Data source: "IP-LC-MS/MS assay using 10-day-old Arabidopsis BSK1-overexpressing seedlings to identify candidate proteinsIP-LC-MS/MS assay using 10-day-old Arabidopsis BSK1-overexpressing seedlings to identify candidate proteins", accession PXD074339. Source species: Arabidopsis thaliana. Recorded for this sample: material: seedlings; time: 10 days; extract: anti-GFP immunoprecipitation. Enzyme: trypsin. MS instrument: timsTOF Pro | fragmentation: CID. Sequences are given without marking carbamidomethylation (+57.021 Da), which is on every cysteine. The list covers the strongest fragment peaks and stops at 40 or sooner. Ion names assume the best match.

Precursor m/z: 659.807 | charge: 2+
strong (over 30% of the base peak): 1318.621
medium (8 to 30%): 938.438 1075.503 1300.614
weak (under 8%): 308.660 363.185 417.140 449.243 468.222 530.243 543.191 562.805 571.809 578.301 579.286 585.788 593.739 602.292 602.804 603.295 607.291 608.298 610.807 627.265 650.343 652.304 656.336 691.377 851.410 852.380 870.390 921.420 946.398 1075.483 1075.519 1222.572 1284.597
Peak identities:
m/z 449.24: y4
m/z 691.38: y6 +IE
m/z 851.41: y7 +C
m/z 938.44: y8 +S
m/z 1075.48: y9 +H
m/z 602.29: y10++ +K
m/z 468.22: b4
m/z 870.39: b7 +CIE
m/z 921.42: y8-NH3
m/z 363.19: b3-H2O
m/z 852.38: b7-H2O
m/z 1318.62: prec
Potential peptides:
  DKHSCIENSTK, highly likely, 90%
Mods: only the fixed ones
Elemental formula: C52H87N17O21S
Explained intensity: 59%
Backbone bonds with an ion: 6 of 10
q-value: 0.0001
Measured neutral mass: 1317.599 Da
Order not fixed by the main ion series: I6-E7, N8-K11